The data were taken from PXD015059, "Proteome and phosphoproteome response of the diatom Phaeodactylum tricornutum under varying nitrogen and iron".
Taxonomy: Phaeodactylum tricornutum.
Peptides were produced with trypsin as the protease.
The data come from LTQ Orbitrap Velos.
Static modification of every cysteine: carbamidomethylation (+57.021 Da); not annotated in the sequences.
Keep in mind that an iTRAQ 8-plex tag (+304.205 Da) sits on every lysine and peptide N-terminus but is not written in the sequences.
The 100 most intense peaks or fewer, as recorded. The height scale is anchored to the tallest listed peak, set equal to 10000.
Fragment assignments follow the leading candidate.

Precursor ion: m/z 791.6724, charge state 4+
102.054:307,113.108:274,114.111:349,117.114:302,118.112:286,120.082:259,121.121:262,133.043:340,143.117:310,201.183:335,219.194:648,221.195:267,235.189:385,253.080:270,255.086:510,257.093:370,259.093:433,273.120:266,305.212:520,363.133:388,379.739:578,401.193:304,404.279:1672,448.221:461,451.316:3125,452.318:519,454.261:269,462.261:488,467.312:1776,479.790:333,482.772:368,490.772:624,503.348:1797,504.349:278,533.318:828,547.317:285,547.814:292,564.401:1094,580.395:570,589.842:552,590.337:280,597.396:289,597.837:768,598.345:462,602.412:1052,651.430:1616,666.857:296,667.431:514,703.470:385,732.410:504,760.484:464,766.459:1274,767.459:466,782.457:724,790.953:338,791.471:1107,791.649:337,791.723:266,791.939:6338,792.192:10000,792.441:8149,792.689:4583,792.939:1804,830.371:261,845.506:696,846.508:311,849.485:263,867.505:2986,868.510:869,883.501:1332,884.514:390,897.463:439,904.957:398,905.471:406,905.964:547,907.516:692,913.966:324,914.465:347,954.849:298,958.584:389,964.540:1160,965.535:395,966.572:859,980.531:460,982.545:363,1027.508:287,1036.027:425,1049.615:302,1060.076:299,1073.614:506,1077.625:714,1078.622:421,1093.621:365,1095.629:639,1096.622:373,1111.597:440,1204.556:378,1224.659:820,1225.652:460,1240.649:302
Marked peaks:
451.316,y(1)
564.401,y(2)
651.430,y(3)
766.459,y(4)
867.505,y(5)
966.572,y(6)
1224.659,y(8)
1036.027,y(16)++
404.279,b(1)
503.348,b(2)
602.412,b(3)
703.470,b(4)
760.484,b(5)
980.531,b(7)
1093.621,b(8)
849.485,y(5)-H2O
1027.508,y(16)-NH3++
259.093,int EE
273.120,int GNT
102.054,imm E
133.043,imm C(cam)
305.212,whole tag
113.108,tag reporter
114.111,tag reporter
117.114,tag reporter
118.112,tag reporter
121.121,tag reporter
452.318,y(1) 13C
504.349,b(2) 13C
767.459,y(4) 13C
868.510,y(5) 13C
1225.652,y(8) 13C
Proposed peptide: VVVTGM[+31.9898]GITSCLGNTLEEVTDSLK
Estimated confidence: 90%
Could also be: n/a
Molecular formula: C120[13C]14H231N33[15N]2O47S2
Matched intensity: 29%
Cleavages seen: 14 of 23
Order not shown by the fragments: M6-G7, T9-L16